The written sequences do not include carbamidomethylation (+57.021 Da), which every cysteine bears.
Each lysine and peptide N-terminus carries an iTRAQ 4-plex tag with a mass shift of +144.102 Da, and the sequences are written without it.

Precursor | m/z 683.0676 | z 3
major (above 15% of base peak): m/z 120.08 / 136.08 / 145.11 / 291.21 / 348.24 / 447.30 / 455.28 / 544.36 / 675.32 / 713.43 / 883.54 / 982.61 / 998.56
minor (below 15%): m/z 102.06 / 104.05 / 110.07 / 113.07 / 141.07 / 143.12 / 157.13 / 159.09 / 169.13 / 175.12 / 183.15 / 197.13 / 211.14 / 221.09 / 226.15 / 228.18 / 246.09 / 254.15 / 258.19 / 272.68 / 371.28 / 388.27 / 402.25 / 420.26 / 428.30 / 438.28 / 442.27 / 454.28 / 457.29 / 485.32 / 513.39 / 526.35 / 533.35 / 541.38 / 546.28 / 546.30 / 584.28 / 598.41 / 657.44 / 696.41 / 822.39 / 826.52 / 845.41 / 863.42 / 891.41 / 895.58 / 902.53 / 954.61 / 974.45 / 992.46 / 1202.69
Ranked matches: {"ILGLGDLGVYGMGIPVGK": "99%"}
Mods: only the fixed ones
Monoisotopic mass: 2046.1791 Da
Error: +0.9 ppm
Explained intensity: 67%
Residues the ladder does not order: M12-G13
Ion assignments:
104.05  imm(M)
136.08  imm(Y)
145.11  tag ion
169.13  PV-CO internal
183.15  IP-CO internal
197.13  PV internal
211.14  IP internal
221.09  YG internal
246.09  GMG internal
254.15  PVG internal
258.19  b1
272.68  y4 2+
291.21  y1
348.24  y2
371.28  b2
428.30  b3
447.30  y3
513.39  a4
526.35  y4-H2O
541.38  b4
544.36  y4
598.41  b5
657.44  y5
713.43  b6
826.52  b7
883.54  b8
902.53  y8
954.61  a9
982.61  b9
1202.69  b11

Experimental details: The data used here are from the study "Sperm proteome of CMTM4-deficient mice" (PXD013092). Species sampled: Mus musculus. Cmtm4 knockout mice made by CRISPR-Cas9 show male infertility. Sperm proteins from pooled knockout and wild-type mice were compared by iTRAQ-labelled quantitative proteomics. Sample conditions: material: sperm; itraq mix: Cmtm4 knockout and wild type. Digestion was done with trypsin. What were the spectra measured on? Q Exactive.